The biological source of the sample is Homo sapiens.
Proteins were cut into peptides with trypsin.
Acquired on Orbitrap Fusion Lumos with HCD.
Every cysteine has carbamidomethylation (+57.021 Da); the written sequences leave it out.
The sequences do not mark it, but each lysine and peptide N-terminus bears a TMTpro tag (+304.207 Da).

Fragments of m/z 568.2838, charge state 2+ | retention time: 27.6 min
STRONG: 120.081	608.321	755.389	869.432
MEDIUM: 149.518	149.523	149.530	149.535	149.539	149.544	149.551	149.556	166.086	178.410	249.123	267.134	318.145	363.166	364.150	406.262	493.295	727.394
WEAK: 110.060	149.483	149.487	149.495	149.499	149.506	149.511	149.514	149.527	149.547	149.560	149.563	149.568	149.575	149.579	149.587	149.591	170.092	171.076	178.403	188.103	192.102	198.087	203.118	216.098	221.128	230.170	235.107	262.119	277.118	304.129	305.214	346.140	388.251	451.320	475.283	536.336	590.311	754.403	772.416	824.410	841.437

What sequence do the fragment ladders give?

Neutral mass 1134.553 Da (precursor m/z 568.2838, 2+).

Take a proton (1.007) as the start and read the b series from the N-terminus:
b1 406.262: +405.255 = T with the terminal +304.21
b2 493.295: +87.033 = S
b3 608.321: +115.026 = D
b4 755.389: +147.068 = F
b5 869.432: +114.043 = N
Last b ion to MH+ minus water: 248.12 = a gap consistent with F + T

Sequence with mass gaps: TSDFN(248.12 Da).

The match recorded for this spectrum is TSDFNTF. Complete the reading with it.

TF weighs 248.116, for the gap of 248.12.
Total: 1134.552 Da calculated, 1134.553 Da from the precursor.

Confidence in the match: near certain, 99%
Annotation: imm. F 120.081; y1 166.086; int. NT-CO 188.103; int. NT-H2O 198.087; int. NT 216.098; y2-H2O 249.123; int. FN 262.119; y2 267.134; intact tag 305.214; y3-H2O 363.166; y3-NH3 364.150; b1 406.262; b2-H2O 475.283; b2 493.295; b3-H2O 590.311; b3 608.321; a4 727.394; b4 755.389; a5 841.437; b5 869.432